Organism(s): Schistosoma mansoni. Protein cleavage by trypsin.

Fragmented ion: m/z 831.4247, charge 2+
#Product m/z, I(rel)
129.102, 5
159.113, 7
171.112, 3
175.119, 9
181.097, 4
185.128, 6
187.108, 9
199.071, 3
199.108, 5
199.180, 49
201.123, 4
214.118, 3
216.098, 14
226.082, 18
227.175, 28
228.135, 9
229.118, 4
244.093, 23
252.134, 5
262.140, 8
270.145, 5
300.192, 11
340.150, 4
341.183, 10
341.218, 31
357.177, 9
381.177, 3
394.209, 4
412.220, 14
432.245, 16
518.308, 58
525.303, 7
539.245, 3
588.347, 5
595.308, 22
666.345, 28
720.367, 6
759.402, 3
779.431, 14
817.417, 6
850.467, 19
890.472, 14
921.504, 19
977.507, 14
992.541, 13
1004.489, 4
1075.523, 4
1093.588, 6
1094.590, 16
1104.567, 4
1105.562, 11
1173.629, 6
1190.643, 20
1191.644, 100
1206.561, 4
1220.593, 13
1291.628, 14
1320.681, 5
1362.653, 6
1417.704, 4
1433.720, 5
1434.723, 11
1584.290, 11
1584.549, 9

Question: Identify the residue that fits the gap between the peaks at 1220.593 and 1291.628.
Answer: It works out to 71.035, which fits alanine (A) (residue mass 71.037).

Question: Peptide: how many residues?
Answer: The peptide is 16 residues long.

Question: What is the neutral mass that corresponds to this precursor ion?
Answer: It comes to 1660.835 Da, via (m/z − 1.00728) × 2.

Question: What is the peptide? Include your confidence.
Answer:
#1 SVLAADQSGLSDPFVR [almost certain]

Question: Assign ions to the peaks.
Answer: 159.113 -> a2, 175.119 -> y1, 187.108 -> b2, 300.192 -> b3, 518.308 -> y4, 720.367 -> y6, 890.472 -> y8, 977.507 -> y9, 1105.562 -> y10, 1220.593 -> y11, 1291.628 -> y12, 1362.653 -> y13

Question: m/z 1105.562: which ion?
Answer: The m/z 1105.562 peak is y10, meaning the last 10 residues (QSGLSDPFVR), charge 1+.